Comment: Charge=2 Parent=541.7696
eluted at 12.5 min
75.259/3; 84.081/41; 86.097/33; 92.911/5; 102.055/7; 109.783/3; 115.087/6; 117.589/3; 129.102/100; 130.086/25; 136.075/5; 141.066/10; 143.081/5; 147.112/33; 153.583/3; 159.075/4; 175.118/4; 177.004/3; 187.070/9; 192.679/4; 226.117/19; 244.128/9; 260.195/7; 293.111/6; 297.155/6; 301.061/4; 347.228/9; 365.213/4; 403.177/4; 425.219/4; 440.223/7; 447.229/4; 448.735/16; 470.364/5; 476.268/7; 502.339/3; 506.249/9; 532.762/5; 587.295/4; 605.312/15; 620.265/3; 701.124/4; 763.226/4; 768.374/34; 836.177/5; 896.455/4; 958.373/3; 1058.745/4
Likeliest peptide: ADKYEESLK, probability 99%
PTMs: none
Molecular formula: C47H75N11O18
Calculated monoisotopic mass: 1081.5292 Da
Explained intensity: 77%
Bonds covered: 8 of 8
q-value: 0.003
Protein: FlgO domain-containing protein (NITMOv2_1088, A0A0K2G9I6)
Cleavage: one end was not made by the enzyme
Stretches of unproven order: none
Marked peaks: y1-18 at 129.102, imm. K-17 at 84.081, y6 at 768.374, imm. L/I at 86.097, y1 at 147.112, y1-17 at 130.086, y7^2 at 448.735, y5 at 605.312, b2 at 187.070, y8^2 at 506.249, int DK at 244.128, y3 at 347.228, imm. E at 102.055, y7-17^2 at 440.223, y4 at 476.268, y2 at 260.195, int YE at 293.111, b3-18 at 297.155, imm. Y at 136.075, precursor-18^2 at 532.762, a2 at 159.075, y5-18 at 587.295, y7 at 896.455

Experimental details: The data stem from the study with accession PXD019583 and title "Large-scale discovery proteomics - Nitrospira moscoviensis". The sample was obtained from Nitrospira moscoviensis. Experimental condition: run type: fraction series; strain: M-1; genome: NZ_CP011801.1; material: cells; medium: NOB mineral salts medium with nitrite; setting: membrane bioreactor, steady state; extract: soluble protein fraction, high pH reversed-phase fractionated; fraction: high pH fraction 1. The protease here was trypsin. Measured on Q Exactive.